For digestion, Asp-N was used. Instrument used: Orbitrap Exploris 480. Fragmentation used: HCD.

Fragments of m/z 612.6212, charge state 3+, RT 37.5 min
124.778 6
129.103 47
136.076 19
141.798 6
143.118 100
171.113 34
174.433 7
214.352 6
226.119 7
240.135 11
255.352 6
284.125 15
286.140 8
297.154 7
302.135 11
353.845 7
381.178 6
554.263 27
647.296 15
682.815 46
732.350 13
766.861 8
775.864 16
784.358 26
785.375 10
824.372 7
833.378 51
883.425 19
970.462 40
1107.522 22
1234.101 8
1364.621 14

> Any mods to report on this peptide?
None.

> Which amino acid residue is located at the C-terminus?
Glycine, written G.

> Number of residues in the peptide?
Residues: 19.

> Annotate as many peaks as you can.
- a2, 143.12
- y17^2, 833.38
- y14^2, 682.82
- y10, 970.46
- b2, 171.11
- y11^2, 554.26
- y8, 784.36
- y11, 1107.52
- immonium Y, 136.08
- y9, 883.43
- y16^2, 775.86
- y13^2, 647.30
- internal VDS-18, 284.13
- y14, 1364.62
- y15^2, 732.35
- internal VDS, 302.14
- y16-18^2, 766.86
- b3, 286.14
- y17-18^2, 824.37

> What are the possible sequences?
AVDSVAGEHSVSGRSSAYG (0.99)

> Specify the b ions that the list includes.
b2 and b3.

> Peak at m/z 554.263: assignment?
The peak at m/z 554.263 is y11^2: the last 11 residues (HSVSGRSSAYG), charge 2+.